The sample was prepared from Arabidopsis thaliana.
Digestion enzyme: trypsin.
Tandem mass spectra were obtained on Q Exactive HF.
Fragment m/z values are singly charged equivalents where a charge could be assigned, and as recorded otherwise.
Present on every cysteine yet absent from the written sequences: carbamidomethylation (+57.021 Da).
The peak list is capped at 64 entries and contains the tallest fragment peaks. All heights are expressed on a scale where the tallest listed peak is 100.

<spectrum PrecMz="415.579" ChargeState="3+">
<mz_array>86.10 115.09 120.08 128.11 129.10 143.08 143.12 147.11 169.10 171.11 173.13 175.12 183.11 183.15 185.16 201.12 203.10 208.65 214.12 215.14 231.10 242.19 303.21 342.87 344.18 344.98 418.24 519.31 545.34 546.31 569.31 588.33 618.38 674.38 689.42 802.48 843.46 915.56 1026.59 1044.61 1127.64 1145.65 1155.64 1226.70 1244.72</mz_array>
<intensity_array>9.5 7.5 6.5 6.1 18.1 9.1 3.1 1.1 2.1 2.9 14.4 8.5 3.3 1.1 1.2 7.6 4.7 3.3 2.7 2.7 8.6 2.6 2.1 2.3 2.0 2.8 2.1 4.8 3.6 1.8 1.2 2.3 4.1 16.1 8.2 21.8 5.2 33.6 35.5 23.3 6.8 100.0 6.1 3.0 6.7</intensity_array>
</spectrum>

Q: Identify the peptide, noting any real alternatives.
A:
* VTELKEELKR	confident, 99%

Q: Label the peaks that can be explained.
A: 86.10 = imm. L/I, 173.13 = a(2), 175.12 = y(1), 183.11 = b(2)-H2O, 201.12 = b(2), 203.10 = TE-CO internal, 208.65 = y(3)++, 231.10 = TE internal, 242.19 = LK internal, 303.21 = y(2), 344.18 = TEL internal, 545.34 = y(4), 674.38 = y(5), 802.48 = y(6), 915.56 = y(7), 1026.59 = y(8)-H2O, 1044.61 = y(8), 1127.64 = y(9)-H2O, 1145.65 = y(9), 1244.72 = precursor

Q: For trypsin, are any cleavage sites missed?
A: 2, namely after K5 and K9.